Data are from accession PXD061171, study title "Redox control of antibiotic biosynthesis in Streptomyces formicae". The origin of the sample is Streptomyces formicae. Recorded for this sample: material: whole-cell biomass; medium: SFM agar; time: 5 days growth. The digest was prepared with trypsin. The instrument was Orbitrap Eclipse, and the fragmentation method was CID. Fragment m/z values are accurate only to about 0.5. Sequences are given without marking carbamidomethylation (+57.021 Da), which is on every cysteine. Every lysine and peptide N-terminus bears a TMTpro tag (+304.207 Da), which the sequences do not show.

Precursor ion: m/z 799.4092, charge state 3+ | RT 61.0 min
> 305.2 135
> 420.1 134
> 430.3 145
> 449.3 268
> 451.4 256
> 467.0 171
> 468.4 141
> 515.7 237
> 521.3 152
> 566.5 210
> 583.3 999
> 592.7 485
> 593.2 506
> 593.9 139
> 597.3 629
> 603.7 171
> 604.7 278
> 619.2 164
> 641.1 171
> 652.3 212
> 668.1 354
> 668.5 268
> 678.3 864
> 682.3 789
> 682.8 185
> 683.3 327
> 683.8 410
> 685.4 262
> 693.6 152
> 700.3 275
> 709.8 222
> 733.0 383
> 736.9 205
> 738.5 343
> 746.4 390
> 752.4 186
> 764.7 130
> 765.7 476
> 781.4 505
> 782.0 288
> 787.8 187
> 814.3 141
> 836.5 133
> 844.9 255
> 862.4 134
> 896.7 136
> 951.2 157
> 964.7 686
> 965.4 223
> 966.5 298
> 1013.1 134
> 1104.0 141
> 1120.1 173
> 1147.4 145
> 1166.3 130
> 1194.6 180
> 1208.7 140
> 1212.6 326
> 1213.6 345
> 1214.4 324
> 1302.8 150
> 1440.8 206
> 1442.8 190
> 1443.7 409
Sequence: VYTEVSGGDPGYDETAK
Reliability: 90%
Calculated monoisotopic mass: 2395.2040 Da
Share of listed intensity explained: 19%
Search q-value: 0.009
Protein match: Putative membrane protein (KY5_7092c, A0A291QJW4)
Protein positions: 334-350
Precursor neutral mass: 2395.206 Da
Interpreted peaks: 451.4 y(1) | 752.4 y(4) | 593.2 y(8)++ | 668.5 b(3) | 896.7 b(5) | 1212.6 b(9) | 683.8 b(11)++ | 765.7 b(12)++ | 1194.6 b(9)-H2O | 964.7 b(16)-H2O++